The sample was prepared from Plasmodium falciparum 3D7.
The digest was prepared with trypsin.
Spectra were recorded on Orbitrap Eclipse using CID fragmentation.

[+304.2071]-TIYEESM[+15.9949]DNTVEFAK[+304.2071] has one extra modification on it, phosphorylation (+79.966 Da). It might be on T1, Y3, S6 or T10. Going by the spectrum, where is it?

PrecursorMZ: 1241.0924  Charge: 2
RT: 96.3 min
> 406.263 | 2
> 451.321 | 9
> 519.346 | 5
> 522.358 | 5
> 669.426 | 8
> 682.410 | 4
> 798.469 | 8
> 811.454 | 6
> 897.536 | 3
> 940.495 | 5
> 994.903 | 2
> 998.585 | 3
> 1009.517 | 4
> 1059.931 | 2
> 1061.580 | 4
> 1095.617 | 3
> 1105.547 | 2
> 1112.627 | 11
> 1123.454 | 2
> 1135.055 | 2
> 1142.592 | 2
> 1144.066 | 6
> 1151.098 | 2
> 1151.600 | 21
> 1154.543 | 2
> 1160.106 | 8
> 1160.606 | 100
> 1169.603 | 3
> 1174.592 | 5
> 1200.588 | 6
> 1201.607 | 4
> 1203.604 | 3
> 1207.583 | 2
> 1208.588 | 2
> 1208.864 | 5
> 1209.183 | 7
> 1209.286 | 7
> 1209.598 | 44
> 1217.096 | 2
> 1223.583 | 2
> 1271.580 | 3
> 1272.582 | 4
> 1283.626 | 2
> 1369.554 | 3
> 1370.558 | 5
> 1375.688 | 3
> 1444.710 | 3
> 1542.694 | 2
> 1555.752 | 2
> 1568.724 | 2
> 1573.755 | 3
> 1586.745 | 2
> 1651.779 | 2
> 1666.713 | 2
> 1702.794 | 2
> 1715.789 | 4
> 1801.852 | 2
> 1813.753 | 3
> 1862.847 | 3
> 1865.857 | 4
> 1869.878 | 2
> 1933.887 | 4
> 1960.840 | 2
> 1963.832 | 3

Answer: S6 ([+304.2071]-TIYEES[+79.9663]M[+15.9949]DNTVEFAK[+304.2071]). On the basis of b3 at 682.410, b4 at 811.454 and b5 at 940.495, the site that fits is S6, not Y3. The fragment evidence, y6 at 998.585, y7 at 1112.627 and b8 at 1369.554, agrees with S6 but not with T10. What is seen for b2 at 519.346, b4 at 811.454 and b5 at 940.495 fits S6 and does not fit T1.

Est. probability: 99%
Matched peaks: 406.263 b1, 451.321 y1, 519.346 b2, 522.358 y2, 669.426 y3, 682.410 b3, 798.469 y4, 811.454 b4, 897.536 y5, 940.495 b5, 998.585 y6, 1009.517 b6-H3PO4, 1112.627 y7, 1271.580 b8-H3PO4, 1272.582 b8-H3PO4 isotope, 1369.554 b8